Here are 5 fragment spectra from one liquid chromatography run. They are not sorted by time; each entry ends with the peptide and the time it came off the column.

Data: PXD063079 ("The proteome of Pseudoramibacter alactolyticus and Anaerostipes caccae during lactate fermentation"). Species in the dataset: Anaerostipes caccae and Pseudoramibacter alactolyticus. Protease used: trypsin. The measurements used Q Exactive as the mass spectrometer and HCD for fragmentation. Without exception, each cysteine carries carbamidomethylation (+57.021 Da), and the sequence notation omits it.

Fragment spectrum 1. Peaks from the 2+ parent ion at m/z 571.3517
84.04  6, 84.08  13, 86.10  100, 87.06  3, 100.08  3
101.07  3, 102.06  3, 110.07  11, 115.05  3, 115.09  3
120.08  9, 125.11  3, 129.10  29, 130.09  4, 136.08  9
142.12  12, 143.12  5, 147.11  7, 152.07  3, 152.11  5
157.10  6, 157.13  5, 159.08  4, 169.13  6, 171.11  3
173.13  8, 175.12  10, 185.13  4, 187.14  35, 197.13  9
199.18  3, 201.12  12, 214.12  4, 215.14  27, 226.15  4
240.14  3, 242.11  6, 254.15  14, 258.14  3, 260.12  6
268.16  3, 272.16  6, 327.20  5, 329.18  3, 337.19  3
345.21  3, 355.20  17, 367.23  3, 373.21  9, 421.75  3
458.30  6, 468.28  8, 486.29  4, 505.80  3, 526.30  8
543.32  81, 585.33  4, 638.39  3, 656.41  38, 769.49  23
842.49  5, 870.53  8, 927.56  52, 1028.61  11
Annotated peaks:
| m/z | ion |
|---|---|
| 175.12 | y1 |
| 543.32 | y5 |
| 656.41 | y6 |
| 769.49 | y7 |
| 870.53 | y8 |
| 927.56 | y9 |
| 1028.61 | y10 |
| 215.14 | b2 |
| 272.16 | b3 |
| 373.21 | b4 |
| 486.29 | b5 |
| 526.30 | y5-NH3 |
| 638.39 | y6-H2O |
| 505.80 | y10-H2O++ |
| 197.13 | b2-H2O |
| 254.15 | b3-H2O |
| 355.20 | b4-H2O |
| 468.28 | b5-H2O |
| 187.14 | a2 |
| 345.21 | a4 |
| 458.30 | a5 |
| 143.12 | internal GI-CO |
| 159.08 | internal TG |
| 171.11 | internal GI |
| 242.11 | internal TGT-H2O |
| 260.12 | internal TGT |
| 268.16 | internal LPG |
| 86.10 | Imm-L/I |
Best hit: LTGTILPGITR - 0.99
tR = 35.0 min

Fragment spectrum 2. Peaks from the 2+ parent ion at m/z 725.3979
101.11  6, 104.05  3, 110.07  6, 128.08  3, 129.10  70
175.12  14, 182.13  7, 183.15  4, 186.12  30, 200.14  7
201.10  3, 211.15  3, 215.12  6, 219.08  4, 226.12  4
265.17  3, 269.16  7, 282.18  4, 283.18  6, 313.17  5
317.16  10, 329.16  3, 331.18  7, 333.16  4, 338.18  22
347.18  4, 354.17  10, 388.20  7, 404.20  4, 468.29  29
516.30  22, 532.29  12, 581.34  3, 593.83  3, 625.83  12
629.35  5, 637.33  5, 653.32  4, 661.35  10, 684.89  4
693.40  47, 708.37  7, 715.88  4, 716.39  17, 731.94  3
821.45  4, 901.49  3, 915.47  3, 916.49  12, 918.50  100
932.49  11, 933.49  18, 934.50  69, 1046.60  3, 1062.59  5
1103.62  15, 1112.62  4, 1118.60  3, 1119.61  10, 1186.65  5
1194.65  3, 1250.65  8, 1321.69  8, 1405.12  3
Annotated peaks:
| m/z | ion |
|---|---|
| 175.12 | y1 |
| 338.18 | y2 |
| 637.33 | y5 |
| 708.37 | y6 |
| 821.45 | y7 |
| 918.50 | y8 |
| 1046.60 | y9 |
| 1103.62 | y10 |
| 1250.65 | y11 |
| 625.83 | y11++ |
| 1321.69 | y12 |
| 661.35 | y12++ |
| 200.14 | b2 |
| 347.18 | b3 |
| 404.20 | b4 |
| 532.29 | b5 |
| 629.35 | b6 |
| 1112.62 | b11 |
| 1186.65 | y11-CH4SO |
| 593.83 | y11-CH4SO++ |
| 182.13 | b2-H2O |
| 283.18 | b3-CH4SO |
| 329.16 | b3-H2O |
| 468.29 | b5-CH4SO |
| 101.11 | a1 |
| 693.40 | p-CH4SO++ |
| 716.39 | p-H2O++ |
| 282.18 | internal PLA |
| 333.16 | internal M[Oxidation]GK |
| 104.05 | Imm-M |
Best hit: KAM[Oxidation]GKPLAGLEYR - 0.99
tR = 20.1 min

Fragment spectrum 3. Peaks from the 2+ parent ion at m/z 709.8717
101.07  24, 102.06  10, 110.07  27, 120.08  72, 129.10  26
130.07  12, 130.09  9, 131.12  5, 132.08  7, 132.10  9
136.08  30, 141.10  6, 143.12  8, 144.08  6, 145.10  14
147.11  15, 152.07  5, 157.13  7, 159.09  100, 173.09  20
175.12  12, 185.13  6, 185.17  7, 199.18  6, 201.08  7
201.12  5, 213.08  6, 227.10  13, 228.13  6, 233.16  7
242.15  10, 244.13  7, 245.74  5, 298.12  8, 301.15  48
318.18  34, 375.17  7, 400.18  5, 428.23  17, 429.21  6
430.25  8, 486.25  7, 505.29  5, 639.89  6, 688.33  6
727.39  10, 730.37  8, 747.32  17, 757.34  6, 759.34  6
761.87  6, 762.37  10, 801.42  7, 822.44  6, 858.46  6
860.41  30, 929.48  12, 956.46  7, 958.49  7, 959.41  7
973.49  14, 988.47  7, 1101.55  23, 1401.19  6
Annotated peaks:
| m/z | ion |
|---|---|
| 132.10 | y1 |
| 318.18 | y2 |
| 173.09 | b2 |
| 244.13 | b3 |
| 375.17 | b4 |
| 747.32 | b7 |
| 860.41 | b8 |
| 973.49 | b9 |
| 1101.55 | b10 |
| 428.23 | y3-H2O |
| 429.21 | y3-NH3 |
| 956.46 | b9-NH3 |
| 145.10 | a2 |
| 486.25 | internal KEDI |
| 101.07 | Imm-Q |
| 102.06 | Imm-E |
| 159.09 | Imm-W |
Best hit: TAAMKEDILQWL - 0.99
tR = 58.5 min

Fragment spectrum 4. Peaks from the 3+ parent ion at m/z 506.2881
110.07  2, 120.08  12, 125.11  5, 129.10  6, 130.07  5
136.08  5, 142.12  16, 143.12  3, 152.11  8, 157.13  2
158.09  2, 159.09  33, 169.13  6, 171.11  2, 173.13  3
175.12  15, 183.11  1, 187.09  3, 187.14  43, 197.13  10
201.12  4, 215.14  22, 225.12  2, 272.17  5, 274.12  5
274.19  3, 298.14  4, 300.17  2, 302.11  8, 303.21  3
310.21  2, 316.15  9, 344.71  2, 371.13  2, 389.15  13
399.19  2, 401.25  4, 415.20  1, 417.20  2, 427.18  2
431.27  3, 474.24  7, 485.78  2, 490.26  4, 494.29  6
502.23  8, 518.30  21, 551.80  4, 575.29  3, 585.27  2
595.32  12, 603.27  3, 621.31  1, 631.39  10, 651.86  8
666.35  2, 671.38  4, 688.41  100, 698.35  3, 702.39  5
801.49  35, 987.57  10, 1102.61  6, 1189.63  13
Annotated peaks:
| m/z | ion |
|---|---|
| 175.12 | y1 |
| 303.21 | y2 |
| 431.27 | y3 |
| 518.30 | y4 |
| 631.39 | y5 |
| 688.41 | y6 |
| 344.71 | y6++ |
| 801.49 | y7 |
| 401.25 | y7++ |
| 987.57 | y8 |
| 494.29 | y8++ |
| 1102.61 | y9 |
| 551.80 | y9++ |
| 1189.63 | y10 |
| 595.32 | y10++ |
| 651.86 | y11++ |
| 702.39 | y12++ |
| 215.14 | b2 |
| 158.09 | y1-NH3 |
| 671.38 | y6-NH3 |
| 485.78 | y8-NH3++ |
| 197.13 | b2-H2O |
| 310.21 | b3-H2O |
| 698.35 | b6-H2O |
| 187.14 | a2 |
| 143.12 | internal IG-CO |
| 171.11 | internal IG |
| 173.13 | internal LS-CO |
| 183.11 | internal LS-H2O |
| 201.12 | internal LS |
| 272.17 | internal WI-CO |
| 274.12 | internal DW-CO |
| 298.14 | internal LSD-H2O |
| 300.17 | internal WI |
| 302.11 | internal DW |
| 316.15 | internal LSD |
| 371.13 | internal SDW-H2O |
| 389.15 | internal SDW |
| 415.20 | internal DWI |
| 417.20 | internal TLSD |
| 502.23 | internal LSDW |
| 159.09 | Imm-W |
Best hit: LTLSDWIGISQKR - 0.99
tR = 45.3 min

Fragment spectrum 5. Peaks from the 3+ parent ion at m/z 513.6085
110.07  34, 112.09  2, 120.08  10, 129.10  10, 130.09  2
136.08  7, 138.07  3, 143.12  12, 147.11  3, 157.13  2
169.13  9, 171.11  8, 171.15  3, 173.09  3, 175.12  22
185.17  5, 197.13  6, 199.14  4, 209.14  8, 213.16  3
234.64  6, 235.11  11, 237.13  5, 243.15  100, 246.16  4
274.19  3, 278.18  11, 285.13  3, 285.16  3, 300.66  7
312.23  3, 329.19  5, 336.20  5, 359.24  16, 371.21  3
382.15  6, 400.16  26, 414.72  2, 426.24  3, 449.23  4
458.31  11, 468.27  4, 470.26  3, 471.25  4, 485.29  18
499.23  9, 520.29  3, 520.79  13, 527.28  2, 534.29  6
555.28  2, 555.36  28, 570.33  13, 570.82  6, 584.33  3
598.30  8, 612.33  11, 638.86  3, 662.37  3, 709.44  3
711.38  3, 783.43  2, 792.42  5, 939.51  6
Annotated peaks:
| m/z | ion |
|---|---|
| 175.12 | y1 |
| 485.29 | y4 |
| 243.15 | y4++ |
| 300.66 | y5++ |
| 414.72 | y7++ |
| 471.25 | y8++ |
| 520.79 | y9++ |
| 570.33 | y10++ |
| 638.86 | y11++ |
| 426.24 | y11+++ |
| 400.16 | b3 |
| 499.23 | b4 |
| 598.30 | b5 |
| 711.38 | b6 |
| 371.21 | y3-NH3 |
| 468.27 | y4-NH3 |
| 234.64 | y4-NH3++ |
| 382.15 | b3-H2O |
| 235.11 | a2 |
| 171.15 | internal VV-CO |
| 185.17 | internal VI-CO |
| 199.14 | internal VV |
| 209.14 | internal HV-CO |
| 213.16 | internal VI |
| 237.13 | internal HV |
| 312.23 | internal VVI |
| 336.20 | internal HVV |
| 110.07 | Imm-H |
| 112.09 | Imm-R-NH3 |
| 120.08 | Imm-F |
Best hit: DFHVVILDDPGRR - 0.99
tR = 32.8 min